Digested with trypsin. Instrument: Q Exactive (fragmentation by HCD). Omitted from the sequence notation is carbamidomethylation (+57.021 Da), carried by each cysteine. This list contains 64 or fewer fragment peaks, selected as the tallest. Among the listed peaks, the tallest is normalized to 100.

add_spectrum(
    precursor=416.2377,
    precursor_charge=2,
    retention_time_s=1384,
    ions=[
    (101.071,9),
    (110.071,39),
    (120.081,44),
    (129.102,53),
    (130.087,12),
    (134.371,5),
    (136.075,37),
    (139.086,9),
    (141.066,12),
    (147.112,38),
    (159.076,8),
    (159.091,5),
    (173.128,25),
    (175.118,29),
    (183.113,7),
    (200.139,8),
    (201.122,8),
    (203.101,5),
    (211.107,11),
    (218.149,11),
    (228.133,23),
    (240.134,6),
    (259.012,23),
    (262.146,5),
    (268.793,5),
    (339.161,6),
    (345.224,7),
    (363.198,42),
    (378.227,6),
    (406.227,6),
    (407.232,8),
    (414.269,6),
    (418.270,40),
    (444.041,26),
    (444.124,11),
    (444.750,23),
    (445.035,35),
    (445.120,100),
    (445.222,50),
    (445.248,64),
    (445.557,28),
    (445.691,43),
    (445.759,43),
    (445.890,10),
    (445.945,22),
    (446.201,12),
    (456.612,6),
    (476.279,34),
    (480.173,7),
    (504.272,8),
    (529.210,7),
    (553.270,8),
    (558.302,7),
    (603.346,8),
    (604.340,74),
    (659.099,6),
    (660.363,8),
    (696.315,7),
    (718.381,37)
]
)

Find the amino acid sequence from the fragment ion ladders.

For the precursor at m/z 416.2377 in charge state 2+, the neutral mass is 830.461 Da.

y series | from C-terminus | start H2O + H+ (19.018):
y1 175.118: +156.100 = R
y2 262.146: +87.028 = S
y3 363.198: +101.052 = T
y4 476.279: +113.081 = L/I
y5 604.340: +128.061 = Q
y6 718.381: +114.041 = N
Taking the last y ion from MH+ leaves 113.09 = L/I

With a calculated mass of 830.461 Da, LNQLTSR is the matched peptide. The mass differences alone cannot distinguish L from I.

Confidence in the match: very high, 99%
Annotation: y5 at 604.340, y3 at 363.198, y6 at 718.381, y4 at 476.279, y1 at 175.118, b2 at 228.133, b2-NH3 at 211.107, immonium Q at 101.071, a2 at 200.139, precursor-H2O++ at 407.232, b3-NH3 at 339.161, y2 at 262.146